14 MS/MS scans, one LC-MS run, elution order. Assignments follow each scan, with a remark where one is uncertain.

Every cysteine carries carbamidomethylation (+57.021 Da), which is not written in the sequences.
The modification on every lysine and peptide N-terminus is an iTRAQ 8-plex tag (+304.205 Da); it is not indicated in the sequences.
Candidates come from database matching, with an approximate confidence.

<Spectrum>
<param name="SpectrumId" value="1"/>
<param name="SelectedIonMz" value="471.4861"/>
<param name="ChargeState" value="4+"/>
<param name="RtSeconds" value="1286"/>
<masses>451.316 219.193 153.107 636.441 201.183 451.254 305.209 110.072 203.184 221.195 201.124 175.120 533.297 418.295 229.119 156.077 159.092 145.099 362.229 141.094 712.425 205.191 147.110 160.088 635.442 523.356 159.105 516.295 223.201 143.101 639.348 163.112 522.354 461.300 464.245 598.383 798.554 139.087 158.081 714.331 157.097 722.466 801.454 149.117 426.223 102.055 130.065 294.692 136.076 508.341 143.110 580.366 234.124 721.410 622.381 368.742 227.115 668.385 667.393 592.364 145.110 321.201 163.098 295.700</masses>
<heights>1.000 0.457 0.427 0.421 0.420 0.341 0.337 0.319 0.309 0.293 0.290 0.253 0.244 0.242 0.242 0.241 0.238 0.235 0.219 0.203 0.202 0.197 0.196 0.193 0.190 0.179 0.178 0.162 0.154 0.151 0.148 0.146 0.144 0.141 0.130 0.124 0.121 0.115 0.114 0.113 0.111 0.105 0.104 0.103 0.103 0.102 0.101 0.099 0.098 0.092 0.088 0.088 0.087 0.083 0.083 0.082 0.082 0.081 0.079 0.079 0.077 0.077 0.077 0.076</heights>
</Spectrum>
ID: GSDQEHCQWK
Assignment confidence: low
Annotated peaks: 102.055 [imm(E)], 110.072 [imm(H)], 159.092 [imm(W)], 362.229 [b(1)], 451.316 [y(1)]

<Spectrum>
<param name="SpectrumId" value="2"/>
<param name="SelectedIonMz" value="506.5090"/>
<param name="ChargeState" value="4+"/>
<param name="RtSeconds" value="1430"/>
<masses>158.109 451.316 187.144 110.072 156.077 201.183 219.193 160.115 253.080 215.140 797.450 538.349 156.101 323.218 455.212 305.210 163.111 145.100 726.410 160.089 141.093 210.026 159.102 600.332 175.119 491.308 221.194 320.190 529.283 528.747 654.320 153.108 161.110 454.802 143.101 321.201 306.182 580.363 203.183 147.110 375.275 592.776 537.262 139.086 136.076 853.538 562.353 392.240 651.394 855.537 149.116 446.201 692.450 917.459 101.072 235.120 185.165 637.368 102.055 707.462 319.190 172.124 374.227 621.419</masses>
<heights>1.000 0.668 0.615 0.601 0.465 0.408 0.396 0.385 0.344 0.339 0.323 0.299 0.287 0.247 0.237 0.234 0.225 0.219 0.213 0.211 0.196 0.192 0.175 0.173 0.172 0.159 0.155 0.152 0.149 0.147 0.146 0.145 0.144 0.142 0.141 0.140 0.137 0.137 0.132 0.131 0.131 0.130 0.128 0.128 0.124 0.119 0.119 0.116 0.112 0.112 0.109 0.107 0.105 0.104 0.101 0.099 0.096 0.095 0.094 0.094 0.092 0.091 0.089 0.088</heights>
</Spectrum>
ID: YGHSCFQTSAEK
Assignment confidence: very high
Annotated peaks: 101.072 [imm(Q)], 102.055 [imm(E)], 110.072 [imm(H)], 136.076 [imm(Y)], 305.210 [tag ion], 446.201 [b(5)-H2O^2], 451.316 [y(1)], 455.212 [b(5)^2], 528.747 [b(6)^2], 562.353 [y(2)-H2O], 580.363 [y(2)], 592.776 [b(7)^2], 651.394 [y(3)]

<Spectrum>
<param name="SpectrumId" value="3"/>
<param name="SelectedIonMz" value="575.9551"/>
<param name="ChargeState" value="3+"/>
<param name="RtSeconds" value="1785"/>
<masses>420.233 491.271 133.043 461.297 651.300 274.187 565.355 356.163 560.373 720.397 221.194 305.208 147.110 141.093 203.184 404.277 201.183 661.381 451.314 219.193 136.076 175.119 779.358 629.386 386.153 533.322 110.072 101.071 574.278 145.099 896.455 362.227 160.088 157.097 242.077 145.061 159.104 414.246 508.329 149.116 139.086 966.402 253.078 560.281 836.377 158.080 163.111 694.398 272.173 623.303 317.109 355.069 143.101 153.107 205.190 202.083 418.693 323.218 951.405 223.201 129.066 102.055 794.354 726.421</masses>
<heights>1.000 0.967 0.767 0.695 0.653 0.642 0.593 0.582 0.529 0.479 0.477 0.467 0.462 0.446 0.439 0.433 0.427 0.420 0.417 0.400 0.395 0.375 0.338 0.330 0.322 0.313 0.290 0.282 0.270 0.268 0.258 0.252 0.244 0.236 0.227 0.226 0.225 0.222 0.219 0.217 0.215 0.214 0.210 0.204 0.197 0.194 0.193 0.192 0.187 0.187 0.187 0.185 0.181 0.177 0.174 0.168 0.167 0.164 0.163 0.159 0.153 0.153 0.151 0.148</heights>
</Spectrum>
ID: VEQVGDGYCAAPR
Assignment confidence: high
Annotated peaks: 101.071 [imm(Q)], 102.055 [imm(E)], 133.043 [imm(C(cam))], 136.076 [imm(Y)], 175.119 [y(1)], 272.173 [y(2)], 404.277 [b(1)], 414.246 [y(4)], 533.322 [b(2)], 574.278 [y(5)], 661.381 [b(3)], 794.354 [y(7)], 966.402 [y(9)]

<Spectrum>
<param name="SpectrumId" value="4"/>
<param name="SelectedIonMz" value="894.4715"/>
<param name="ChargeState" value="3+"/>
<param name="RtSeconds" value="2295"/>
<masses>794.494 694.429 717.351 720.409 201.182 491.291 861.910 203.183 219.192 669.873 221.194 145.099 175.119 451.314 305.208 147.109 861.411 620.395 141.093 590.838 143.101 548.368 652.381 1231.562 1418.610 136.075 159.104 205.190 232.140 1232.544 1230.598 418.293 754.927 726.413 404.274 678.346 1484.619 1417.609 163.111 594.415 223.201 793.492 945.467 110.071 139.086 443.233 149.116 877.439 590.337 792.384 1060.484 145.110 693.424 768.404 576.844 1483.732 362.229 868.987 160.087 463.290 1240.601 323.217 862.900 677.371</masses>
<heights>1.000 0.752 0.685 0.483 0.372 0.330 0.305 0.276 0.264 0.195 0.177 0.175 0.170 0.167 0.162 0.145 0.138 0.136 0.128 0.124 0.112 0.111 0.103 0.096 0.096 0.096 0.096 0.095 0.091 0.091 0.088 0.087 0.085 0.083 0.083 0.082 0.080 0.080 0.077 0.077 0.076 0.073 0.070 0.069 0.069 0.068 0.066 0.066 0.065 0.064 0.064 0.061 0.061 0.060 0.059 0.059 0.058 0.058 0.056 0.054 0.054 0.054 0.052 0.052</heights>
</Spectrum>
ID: KEDAQTGLGLDLDPEQTSR
Assignment confidence: very high
Annotated peaks: 175.119 [y(1)], 491.291 [b(3)^2], 590.838 [b(5)^2], 669.873 [b(7)^2], 717.351 [y(6)], 726.413 [b(8)^2], 754.927 [b(9)^2], 868.987 [b(11)^2], 945.467 [y(8)], 1060.484 [y(9)], 1230.598 [y(11)], 1483.732 [y(14)-H2O]

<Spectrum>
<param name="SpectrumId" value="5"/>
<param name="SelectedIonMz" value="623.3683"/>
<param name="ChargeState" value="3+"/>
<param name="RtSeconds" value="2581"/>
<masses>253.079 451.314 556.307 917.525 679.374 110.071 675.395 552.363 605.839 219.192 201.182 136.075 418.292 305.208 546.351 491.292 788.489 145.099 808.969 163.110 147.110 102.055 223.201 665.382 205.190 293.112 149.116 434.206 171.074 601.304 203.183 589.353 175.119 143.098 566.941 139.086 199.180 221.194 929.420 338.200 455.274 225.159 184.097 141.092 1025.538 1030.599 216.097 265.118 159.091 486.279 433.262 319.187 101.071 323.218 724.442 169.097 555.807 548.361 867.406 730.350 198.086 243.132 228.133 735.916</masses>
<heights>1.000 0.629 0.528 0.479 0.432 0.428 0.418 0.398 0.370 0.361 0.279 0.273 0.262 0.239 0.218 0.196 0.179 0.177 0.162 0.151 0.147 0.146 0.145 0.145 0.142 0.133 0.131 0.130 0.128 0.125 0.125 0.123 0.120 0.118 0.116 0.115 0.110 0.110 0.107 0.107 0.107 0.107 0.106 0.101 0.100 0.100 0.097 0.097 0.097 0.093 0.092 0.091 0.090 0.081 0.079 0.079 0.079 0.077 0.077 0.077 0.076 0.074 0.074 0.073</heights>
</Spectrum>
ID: LQELEINTATK
Assignment confidence: very high
Annotated peaks: 101.071 [imm(Q)], 102.055 [imm(E)], 305.208 [tag ion], 418.292 [b(1)], 451.314 [y(1)], 546.351 [b(2)], 552.363 [y(2)], 675.395 [b(3)], 724.442 [y(4)], 788.489 [b(4)], 917.525 [b(5)], 1030.599 [b(6)]

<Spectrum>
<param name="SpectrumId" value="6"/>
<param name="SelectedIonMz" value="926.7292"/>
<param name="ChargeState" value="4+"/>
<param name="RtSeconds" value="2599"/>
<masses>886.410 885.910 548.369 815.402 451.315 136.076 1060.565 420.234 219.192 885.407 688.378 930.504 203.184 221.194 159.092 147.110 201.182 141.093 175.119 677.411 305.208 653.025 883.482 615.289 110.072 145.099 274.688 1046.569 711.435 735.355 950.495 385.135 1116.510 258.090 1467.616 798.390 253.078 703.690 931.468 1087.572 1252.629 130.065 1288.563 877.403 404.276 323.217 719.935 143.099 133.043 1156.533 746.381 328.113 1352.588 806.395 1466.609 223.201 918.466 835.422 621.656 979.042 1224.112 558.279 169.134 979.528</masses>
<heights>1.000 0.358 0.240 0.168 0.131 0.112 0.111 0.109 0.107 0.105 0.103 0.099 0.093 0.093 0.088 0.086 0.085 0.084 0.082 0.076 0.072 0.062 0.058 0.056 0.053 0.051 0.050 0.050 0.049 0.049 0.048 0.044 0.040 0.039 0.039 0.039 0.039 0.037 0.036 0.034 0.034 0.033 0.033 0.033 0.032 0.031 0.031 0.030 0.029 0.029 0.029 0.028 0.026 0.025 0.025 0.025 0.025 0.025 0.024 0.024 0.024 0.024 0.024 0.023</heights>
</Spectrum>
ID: KYGLRPDEYEPYPDDGLGFGDYPK
Assignment confidence: high
Annotated peaks: 136.076 [imm(Y)], 274.688 [y(2)^2], 328.113 [internal PDD], 385.135 [internal PDDG], 451.315 [y(1)], 548.369 [y(2)], 653.025 [b(11)^3], 711.435 [y(3)], 719.935 [b(7)^2], 735.355 [y(11)-H2O^2], 835.422 [b(16)^3], 883.482 [y(5)], 930.504 [b(10)^2], 979.042 [b(11)^2], 1060.565 [b(12)^2], 1087.572 [y(7)], 1224.112 [b(15)^2], 1252.629 [b(16)^2]

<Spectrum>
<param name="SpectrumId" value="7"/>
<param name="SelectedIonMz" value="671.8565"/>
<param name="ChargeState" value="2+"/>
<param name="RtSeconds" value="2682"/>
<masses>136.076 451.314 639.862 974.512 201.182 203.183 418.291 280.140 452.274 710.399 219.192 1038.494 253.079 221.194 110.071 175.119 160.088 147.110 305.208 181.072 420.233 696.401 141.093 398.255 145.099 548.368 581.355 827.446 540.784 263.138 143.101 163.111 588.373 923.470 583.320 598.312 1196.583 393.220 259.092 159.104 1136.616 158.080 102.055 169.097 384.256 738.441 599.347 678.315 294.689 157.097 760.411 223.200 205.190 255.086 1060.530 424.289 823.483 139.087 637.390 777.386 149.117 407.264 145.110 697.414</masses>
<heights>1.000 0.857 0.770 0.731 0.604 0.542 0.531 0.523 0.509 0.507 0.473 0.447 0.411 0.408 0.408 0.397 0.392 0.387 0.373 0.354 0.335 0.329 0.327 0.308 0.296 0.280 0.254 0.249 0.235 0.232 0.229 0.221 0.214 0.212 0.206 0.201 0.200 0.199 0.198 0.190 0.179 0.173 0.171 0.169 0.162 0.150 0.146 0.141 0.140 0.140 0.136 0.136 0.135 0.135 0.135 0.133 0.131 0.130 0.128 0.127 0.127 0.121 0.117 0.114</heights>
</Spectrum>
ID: FMPLVM(+15.99)ER
Assignment confidence: high
Annotated peaks: 102.055 [imm(E)], 175.119 [y(1)], 424.289 [a(1)], 452.274 [b(1)], 583.320 [b(2)], 599.347 [y(5)-CH4SO], 639.862 [precursor-CH4SO^2], 696.401 [y(6)-CH4SO], 760.411 [y(6)], 827.446 [y(7)-CH4SO]

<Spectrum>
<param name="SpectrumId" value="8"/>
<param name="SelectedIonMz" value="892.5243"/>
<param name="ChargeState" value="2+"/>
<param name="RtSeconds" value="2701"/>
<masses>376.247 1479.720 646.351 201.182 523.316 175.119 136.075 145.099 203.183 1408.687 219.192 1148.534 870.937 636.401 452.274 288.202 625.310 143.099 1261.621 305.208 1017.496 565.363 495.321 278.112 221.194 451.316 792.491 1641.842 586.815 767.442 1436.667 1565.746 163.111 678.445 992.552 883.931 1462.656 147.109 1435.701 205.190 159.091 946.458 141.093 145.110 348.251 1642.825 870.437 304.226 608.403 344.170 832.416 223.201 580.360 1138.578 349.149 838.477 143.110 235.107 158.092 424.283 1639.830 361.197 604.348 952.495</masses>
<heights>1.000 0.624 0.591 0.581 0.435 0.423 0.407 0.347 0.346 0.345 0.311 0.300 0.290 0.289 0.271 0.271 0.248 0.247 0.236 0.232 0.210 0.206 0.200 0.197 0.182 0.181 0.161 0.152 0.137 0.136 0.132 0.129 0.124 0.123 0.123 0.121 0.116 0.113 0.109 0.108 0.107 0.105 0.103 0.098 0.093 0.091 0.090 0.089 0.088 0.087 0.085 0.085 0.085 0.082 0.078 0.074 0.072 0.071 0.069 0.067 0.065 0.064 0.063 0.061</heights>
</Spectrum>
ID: FLLNPDTVEK
Assignment confidence: high
Annotated peaks: 424.283 [a(1)], 451.316 [y(1)], 452.274 [b(1)], 565.363 [b(2)], 580.360 [y(2)], 678.445 [b(3)], 792.491 [b(4)], 992.552 [y(6)]
Further peaks fit a co-eluting peptide: AFLMANADTQELR [z=2] - 175.119 [y(1)], 288.202 [y(2)], 523.316 [b(2)], 636.401 [b(3)], 646.351 [y(5)], 767.442 [b(4)], 832.416 [y(7)], 838.477 [b(5)], 946.458 [y(8)], 1017.496 [y(9)], 1138.578 [b(8)], 1148.534 [y(10)], 1261.621 [y(11)], 1408.687 [y(12)]

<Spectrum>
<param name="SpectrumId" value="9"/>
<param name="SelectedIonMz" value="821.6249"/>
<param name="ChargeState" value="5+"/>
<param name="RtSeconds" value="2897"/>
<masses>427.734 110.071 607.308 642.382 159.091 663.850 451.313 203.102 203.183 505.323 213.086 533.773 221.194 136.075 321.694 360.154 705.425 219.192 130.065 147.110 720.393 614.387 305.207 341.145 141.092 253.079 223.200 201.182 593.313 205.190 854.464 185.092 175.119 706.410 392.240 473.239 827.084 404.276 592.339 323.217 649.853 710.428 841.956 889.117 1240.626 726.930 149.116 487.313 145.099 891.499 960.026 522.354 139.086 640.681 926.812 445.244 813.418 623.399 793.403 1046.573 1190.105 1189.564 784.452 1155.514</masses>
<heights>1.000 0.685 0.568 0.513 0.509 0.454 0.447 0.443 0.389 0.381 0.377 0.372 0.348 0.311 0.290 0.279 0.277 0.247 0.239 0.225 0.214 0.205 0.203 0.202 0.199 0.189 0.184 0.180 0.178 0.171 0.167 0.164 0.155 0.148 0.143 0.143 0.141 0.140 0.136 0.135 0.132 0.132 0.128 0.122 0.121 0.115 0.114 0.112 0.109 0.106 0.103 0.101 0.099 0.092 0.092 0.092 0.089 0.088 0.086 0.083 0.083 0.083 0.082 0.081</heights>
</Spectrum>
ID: SLHPDPDFILWTGDDTAHVDDKYFSTAK
Assignment confidence: very high
Annotated peaks: 110.071 [imm(H)], 136.075 [imm(Y)], 159.091 [imm(W)], 185.092 [internal PD-CO], 213.086 [internal PD], 321.694 [b(3)^2], 360.154 [internal PDF], 392.240 [b(1)], 427.734 [b(5)^2], 451.313 [y(1)], 473.239 [internal PDFI], 487.313 [b(2)-H2O], 505.323 [b(2)], 522.354 [y(2)], 533.773 [b(7)^2], 607.308 [b(8)^2], 614.387 [a(3)], 623.399 [y(3)], 642.382 [b(3)], 663.850 [b(9)^2], 710.428 [y(4)], 720.393 [b(10)^2], 726.930 [y(7)^2], 784.452 [y(8)^2], 793.403 [y(16)^3], 813.418 [b(11)^2], 827.084 [y(17)^3], 841.956 [y(9)^2], 854.464 [b(5)], 889.117 [y(18)^3], 891.499 [y(10)^2], 926.812 [y(19)^3], 960.026 [y(11)^2]

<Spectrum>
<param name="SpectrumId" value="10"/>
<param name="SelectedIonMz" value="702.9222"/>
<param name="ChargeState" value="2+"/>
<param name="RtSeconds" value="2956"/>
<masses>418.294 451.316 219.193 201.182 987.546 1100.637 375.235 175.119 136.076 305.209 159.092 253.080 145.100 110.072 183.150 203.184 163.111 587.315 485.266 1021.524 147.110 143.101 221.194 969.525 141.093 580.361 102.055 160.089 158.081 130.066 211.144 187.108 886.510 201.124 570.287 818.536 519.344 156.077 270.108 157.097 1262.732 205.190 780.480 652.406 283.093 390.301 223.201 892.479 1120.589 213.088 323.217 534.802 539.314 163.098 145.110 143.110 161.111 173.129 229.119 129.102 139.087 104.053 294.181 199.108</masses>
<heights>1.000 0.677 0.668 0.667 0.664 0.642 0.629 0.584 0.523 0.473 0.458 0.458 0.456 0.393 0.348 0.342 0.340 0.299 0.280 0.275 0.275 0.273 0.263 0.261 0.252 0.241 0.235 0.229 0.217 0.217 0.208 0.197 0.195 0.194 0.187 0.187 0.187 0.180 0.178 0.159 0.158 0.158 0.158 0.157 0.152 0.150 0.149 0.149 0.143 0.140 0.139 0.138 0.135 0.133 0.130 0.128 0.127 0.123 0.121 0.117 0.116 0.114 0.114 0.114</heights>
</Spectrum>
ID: ITSLVPDSLR
Assignment confidence: very high
Annotated peaks: 175.119 [y(1)], 375.235 [y(3)], 390.301 [a(1)], 418.294 [b(1)], 485.266 [y(9)-H2O^2], 519.344 [b(2)], 570.287 [y(5)-NH3], 587.315 [y(5)], 818.536 [b(5)], 987.546 [y(9)]

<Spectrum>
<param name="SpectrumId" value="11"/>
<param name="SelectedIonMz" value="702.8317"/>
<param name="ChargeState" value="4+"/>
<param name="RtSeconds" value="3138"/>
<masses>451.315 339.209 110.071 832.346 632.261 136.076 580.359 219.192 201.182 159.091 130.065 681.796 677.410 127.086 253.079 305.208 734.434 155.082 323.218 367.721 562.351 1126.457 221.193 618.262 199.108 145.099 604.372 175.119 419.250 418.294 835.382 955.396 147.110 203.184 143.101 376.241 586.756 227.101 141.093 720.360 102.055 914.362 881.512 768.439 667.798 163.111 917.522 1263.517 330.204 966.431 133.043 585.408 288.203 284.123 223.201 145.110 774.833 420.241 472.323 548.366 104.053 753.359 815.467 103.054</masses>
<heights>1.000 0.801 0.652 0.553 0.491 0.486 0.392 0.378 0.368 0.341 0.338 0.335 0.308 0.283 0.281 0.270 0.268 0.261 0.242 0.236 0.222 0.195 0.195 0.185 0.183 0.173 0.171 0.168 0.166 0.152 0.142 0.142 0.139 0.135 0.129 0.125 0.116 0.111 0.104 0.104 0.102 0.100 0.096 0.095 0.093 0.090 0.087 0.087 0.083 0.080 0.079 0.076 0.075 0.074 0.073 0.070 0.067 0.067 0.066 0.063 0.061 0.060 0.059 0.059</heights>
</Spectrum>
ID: NWDDMCHVWDYTFGPEK
Assignment confidence: very high
Annotated peaks: 102.055 [imm(E)], 104.053 [imm(M)], 110.071 [imm(H)], 127.086 [internal GP-CO], 133.043 [imm(C(cam))], 136.076 [imm(Y)], 155.082 [internal GP], 159.091 [imm(W)], 199.108 [internal PE-CO], 227.101 [internal PE], 284.123 [internal GPE], 330.204 [y(3)-H2O^2], 339.209 [y(3)^2], 367.721 [y(4)^2], 419.250 [b(1)], 451.315 [y(1)], 562.351 [y(2)-H2O], 580.359 [y(2)], 632.261 [b(7)^2], 677.410 [y(3)], 681.796 [b(8)^2], 720.360 [b(3)], 734.434 [y(4)], 774.833 [b(9)^2], 832.346 [b(10)^2], 835.382 [b(4)], 955.396 [b(12)-H2O^2], 966.431 [b(5)], 1126.457 [b(6)], 1263.517 [b(7)]

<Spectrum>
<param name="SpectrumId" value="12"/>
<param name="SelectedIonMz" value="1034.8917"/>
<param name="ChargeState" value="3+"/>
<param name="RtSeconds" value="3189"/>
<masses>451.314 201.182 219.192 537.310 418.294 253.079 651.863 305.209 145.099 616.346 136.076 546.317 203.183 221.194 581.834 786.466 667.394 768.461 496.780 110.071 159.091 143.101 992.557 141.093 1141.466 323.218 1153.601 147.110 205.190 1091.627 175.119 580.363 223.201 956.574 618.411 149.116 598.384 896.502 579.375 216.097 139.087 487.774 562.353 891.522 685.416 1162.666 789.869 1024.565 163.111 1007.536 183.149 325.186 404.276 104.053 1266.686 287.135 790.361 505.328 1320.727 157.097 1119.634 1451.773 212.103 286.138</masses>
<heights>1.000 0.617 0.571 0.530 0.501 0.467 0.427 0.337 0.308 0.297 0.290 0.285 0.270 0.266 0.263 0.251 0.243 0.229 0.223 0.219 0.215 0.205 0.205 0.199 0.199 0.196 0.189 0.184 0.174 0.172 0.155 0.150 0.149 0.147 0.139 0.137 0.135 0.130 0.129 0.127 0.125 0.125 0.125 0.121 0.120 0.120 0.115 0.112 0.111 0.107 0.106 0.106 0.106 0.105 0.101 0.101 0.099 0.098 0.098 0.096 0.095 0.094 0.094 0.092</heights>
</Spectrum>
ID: ISIGTDTVASAMVANTLEQQTSEK
Assignment confidence: very high
Annotated peaks: 104.053 [imm(M)], 287.135 [internal ANT], 418.294 [b(1)], 451.314 [y(1)], 505.328 [b(2)], 562.353 [y(2)-H2O], 580.363 [y(2)], 618.411 [b(3)], 667.394 [y(3)], 891.522 [b(6)], 896.502 [y(5)], 992.557 [b(7)], 1007.536 [y(6)-NH3], 1024.565 [y(6)], 1091.627 [b(8)], 1153.601 [y(7)], 1162.666 [b(9)], 1266.686 [y(8)], 1320.727 [b(11)], 1451.773 [b(12)]

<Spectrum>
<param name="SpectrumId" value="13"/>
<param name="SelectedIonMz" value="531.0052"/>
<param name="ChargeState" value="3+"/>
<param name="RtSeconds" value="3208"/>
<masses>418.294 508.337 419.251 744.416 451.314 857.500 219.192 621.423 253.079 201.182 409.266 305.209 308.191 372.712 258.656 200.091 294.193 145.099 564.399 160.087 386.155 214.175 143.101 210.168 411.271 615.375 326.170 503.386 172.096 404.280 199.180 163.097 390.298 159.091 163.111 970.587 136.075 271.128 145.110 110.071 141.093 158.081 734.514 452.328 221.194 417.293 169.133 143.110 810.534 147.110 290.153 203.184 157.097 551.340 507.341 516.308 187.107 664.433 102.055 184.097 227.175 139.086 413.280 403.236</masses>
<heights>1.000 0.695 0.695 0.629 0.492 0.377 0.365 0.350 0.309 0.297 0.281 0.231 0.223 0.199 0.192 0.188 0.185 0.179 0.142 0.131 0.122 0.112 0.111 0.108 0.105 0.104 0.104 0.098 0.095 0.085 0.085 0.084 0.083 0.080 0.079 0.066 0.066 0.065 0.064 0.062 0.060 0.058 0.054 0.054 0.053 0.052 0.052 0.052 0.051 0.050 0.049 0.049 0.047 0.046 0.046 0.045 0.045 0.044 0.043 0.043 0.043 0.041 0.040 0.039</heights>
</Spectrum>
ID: NPVELILGK
Assignment confidence: very high
Annotated peaks: 102.055 [imm(E)], 305.209 [tag ion], 326.170 [internal PVE], 419.251 [b(1)], 451.314 [y(1)], 508.337 [y(2)], 516.308 [b(2)], 615.375 [b(3)], 621.423 [y(3)], 734.514 [y(4)], 744.416 [b(4)], 857.500 [b(5)], 970.587 [b(6)]

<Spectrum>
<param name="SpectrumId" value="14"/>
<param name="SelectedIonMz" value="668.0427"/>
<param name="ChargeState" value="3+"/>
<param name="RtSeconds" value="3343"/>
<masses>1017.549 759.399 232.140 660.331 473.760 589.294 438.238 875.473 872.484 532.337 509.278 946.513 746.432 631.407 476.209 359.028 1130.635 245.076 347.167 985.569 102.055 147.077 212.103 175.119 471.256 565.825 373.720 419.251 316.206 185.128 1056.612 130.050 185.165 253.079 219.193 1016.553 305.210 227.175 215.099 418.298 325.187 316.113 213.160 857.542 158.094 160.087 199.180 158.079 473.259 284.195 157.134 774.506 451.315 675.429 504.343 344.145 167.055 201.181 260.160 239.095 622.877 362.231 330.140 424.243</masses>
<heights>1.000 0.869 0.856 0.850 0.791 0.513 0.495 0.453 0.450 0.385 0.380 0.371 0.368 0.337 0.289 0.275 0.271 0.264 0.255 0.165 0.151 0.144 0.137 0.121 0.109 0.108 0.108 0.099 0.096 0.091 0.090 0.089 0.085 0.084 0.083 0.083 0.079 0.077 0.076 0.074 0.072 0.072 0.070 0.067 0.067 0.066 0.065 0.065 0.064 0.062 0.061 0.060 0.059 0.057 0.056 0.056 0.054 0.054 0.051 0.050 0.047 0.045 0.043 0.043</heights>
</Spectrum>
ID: GGIVDEAALLVALEDGR
Assignment confidence: very high
Annotated peaks: 102.055 [imm(E)], 157.134 [internal AL-CO], 158.094 [y(1)-NH3], 175.119 [y(1)], 185.128 [internal AL], 185.165 [internal IV-CO], 199.180 [internal LL-CO], 213.160 [internal IV], 227.175 [internal LL], 232.140 [y(2)], 245.076 [internal DE], 284.195 [internal LVA], 305.210 [tag ion], 316.113 [internal DEA], 330.140 [y(3)-NH3], 344.145 [internal VDE], 347.167 [y(3)], 362.231 [b(1)], 419.251 [b(2)], 476.209 [y(4)], 504.343 [a(3)], 532.337 [b(3)], 589.294 [y(5)], 631.407 [b(4)], 660.331 [y(6)], 746.432 [b(5)], 759.399 [y(7)], 872.484 [y(8)], 875.473 [b(6)], 946.513 [b(7)], 985.569 [y(9)], 1017.549 [b(8)], 1056.612 [y(10)], 1130.635 [b(9)]

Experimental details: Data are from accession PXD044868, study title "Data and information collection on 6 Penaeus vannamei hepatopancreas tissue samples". Sample organism: Penaeus vannamei. Sample details: material: hepatopancreas; treatment: white spot syndrome virus infection; time: 12 h post infection. The digest was prepared with trypsin. The data come from Q Exactive HF.